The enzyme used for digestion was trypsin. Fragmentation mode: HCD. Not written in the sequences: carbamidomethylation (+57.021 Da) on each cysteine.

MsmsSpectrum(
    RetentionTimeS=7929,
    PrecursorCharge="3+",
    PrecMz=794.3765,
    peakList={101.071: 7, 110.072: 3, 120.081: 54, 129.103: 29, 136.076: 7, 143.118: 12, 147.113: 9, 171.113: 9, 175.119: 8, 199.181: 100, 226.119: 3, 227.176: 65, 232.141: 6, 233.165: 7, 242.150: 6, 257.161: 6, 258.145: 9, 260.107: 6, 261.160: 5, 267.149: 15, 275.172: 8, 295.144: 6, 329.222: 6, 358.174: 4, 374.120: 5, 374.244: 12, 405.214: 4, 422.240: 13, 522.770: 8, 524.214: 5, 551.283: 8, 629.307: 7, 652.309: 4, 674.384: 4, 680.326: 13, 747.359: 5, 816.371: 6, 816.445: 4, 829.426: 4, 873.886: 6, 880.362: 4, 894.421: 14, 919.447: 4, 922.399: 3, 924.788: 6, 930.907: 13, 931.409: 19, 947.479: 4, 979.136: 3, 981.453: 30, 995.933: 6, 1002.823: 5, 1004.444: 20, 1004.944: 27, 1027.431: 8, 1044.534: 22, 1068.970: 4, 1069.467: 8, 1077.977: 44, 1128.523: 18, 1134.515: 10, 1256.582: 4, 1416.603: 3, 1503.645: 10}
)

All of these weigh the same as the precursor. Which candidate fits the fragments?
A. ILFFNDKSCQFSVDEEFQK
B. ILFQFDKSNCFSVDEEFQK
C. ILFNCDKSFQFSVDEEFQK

(A)
Matched b and y ions stand at 19 for A, 13 for B and 14 for C.

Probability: 0.99
Fragment matches: [(101.07, "imm Q"), (120.08, "imm F"), (129.10, "y1-H2O"), (147.11, "y1"), (199.18, "a2"), (227.18, "b2"), (233.17, "internal-LF-CO"), (257.16, "y2-H2O"), (258.15, "y2-NH3"), (261.16, "internal-LF"), (267.15, "internal-FF-CO"), (275.17, "y2"), (295.14, "internal-FF"), (358.17, "internal-NDK"), (374.12, "internal-DEE"), (374.24, "b3"), (405.21, "y3-NH3"), (422.24, "y3"), (524.21, "internal-FFND"), (551.28, "y4"), (680.33, "y5"), (816.37, "y13^2"), (873.89, "y14^2"), (894.42, "y7"), (922.40, "y15-NH3^2"), (930.91, "y15^2"), (931.41, "y15^2 M+1"), (981.45, "y8"), (995.93, "y16-NH3^2"), (1004.44, "y16^2"), (1004.94, "y16^2 M+1"), (1068.97, "y17-H2O^2"), (1069.47, "y17-NH3^2"), (1077.98, "y17^2"), (1128.52, "y9"), (1134.52, "y18^2"), (1256.58, "y10"), (1416.60, "y11"), (1503.65, "y12")]